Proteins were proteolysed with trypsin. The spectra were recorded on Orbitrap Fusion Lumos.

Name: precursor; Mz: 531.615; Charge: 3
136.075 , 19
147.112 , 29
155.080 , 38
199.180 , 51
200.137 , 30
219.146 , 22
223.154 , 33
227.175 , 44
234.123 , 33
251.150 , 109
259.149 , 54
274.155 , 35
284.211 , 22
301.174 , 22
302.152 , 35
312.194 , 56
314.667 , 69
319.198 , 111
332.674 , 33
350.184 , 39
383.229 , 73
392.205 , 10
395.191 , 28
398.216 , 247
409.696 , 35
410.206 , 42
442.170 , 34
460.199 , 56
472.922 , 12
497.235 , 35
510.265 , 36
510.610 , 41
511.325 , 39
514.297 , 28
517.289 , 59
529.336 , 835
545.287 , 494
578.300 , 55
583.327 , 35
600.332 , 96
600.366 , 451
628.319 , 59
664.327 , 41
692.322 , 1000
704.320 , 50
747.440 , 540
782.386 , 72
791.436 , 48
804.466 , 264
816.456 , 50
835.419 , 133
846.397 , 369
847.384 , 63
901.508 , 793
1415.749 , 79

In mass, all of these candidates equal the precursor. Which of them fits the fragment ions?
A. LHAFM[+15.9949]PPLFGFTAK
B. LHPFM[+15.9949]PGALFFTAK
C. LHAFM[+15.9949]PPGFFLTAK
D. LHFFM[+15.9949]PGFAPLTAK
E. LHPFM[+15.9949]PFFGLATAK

The peptide is LHFFM[+15.9949]PGFAPLTAK (D).

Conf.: secure
Identified fragments: y1 at 147.112, int PG at 155.080, a2 at 223.154, b2 at 251.150, int PGF at 302.152, int PLT at 312.194, y3 at 319.198, int APLT at 383.229, b6²⁺ at 395.191, b3 at 398.216, b8²⁺ at 497.235, y5-H2O at 511.325, a4 at 517.289, y5 at 529.336, b4 at 545.287, int PGFAPL at 583.327, y6 at 600.366, a5 at 664.327, b5 at 692.322, y7 at 747.440, y8 at 804.466, b7 at 846.397, y9 at 901.508, y13-CH4SO at 1415.749